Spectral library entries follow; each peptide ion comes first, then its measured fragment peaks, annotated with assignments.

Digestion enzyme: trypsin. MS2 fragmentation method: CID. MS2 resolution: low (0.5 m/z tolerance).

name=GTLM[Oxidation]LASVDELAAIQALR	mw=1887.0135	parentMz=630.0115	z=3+
MZ	I	ion
288.2	32	y2
359.2	26	y3
487.2	50	y4
532.2	10	b5
538.2	23
546.2	8
548.1	10
549.0	8
564.5	14
565.6	13
573.8	25	b11^2+
577.2	13
585.1	8
586.2	8
588.2	8
589.2	11
590.0	11
591.1	10
591.9	7
594.2	9
595.6	89
597.2	14
598.4	7
599.4	8
600.4	65	y5
601.2	18	y5 M+1
602.1	8
603.2	33	b6
604.1	9	b6 M+1
608.5	10
609.4	62	b12^2+
610.1	12
611.4	15
612.2	39
613.1	28
615.0	14
617.2	31
618.2	23
619.3	11
620.5	23
621.5	51
635.8	10	b13-18^2+
645.0	28	b13^2+
671.4	47	y6
672.4	26	y6 M+1
683.3	8
692.5	15	b14-18^2+
701.4	71	b14^2+
735.5	7	y14^2+
742.4	29	y7
743.3	12	y7 M+1
765.5	11	b15^2+
779.4	7
789.5	9	b8
792.1	32	b16-18^2+
792.9	8
801.0	100	b16^2+
801.8	14
833.5	10
848.6	21	b17-18^2+
857.6	37	b17^2+
1033.4	8	b10
1034.5	9
1288.6	8	b13
//
Confidence: firm, 99%

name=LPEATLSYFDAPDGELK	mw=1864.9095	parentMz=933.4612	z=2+
MZ	I	ion
461.2	12
526.3	21
560.3	18
625.4	21	b6
658.2	33	y6
673.5	22
689.3	27
729.3	39	y7
735.4	13
739.3	15
768.2	13
774.4	16
785.4	58
786.5	15
802.4	100
839.4	13
844.5	23	y8
847.9	16
851.5	22
855.5	18
862.1	39
862.8	35
864.1	14
865.5	18
875.5	17	b8
877.2	32	y16^2+
879.5	27
880.7	26
881.6	16
882.6	14
884.0	28
892.1	31
892.9	17
897.1	18
898.0	35
898.9	40
900.2	15
901.2	22
902.2	14
906.4	33
907.5	46
911.9	35
913.5	15
914.7	30
915.6	54
916.5	32
921.2	15
924.4	24	prec-18^2+
991.5	24	y9
1115.4	17
1126.5	41
1127.6	24
1137.5	21	b10
1154.5	33	y10
1192.7	15
1208.5	14	b11
1240.7	29
1241.6	54	y11
1242.6	17	y11 M+1
1305.7	14	b12
1369.8	19
1370.7	14
1455.7	15	y13
1532.8	13
//
Confidence: firm, 99%

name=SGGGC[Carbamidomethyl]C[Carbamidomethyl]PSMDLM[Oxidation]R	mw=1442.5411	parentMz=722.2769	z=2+
MZ	I	ion
419.1	12	b5
470.0	12
495.5	9
537.5	15
538.3	10
550.2	10	y4
561.1	11	b6-18
569.4	13
571.9	19
573.0	10
574.0	12
579.0	29	b6
587.2	39
588.1	33
616.4	21
623.7	17
633.3	17
640.1	16
641.1	11
642.6	15
649.2	9
650.2	17	y11^2+
656.4	14
665.1	13
669.0	33
669.9	36
670.7	9
671.8	10
672.8	10
673.5	17
676.3	13	b7
677.8	18
679.5	11
681.0	30
685.2	14
686.9	18
687.7	13
690.5	33
694.9	16
696.0	29
697.5	13
701.9	15
703.0	18
704.1	35
705.1	54
705.9	17
709.4	23
713.0	89	prec-18^2+
713.8	26
788.2	11
801.3	13
865.4	100	y7
866.4	36	y7 M+1
933.1	15
974.4	10
990.5	56
991.4	21
1004.5	9
1009.4	8	b10
1025.5	56	y8
1026.4	16	y8 M+1
1151.7	8
1173.5	11
1269.4	12	b12
//
Confidence: firm, 98%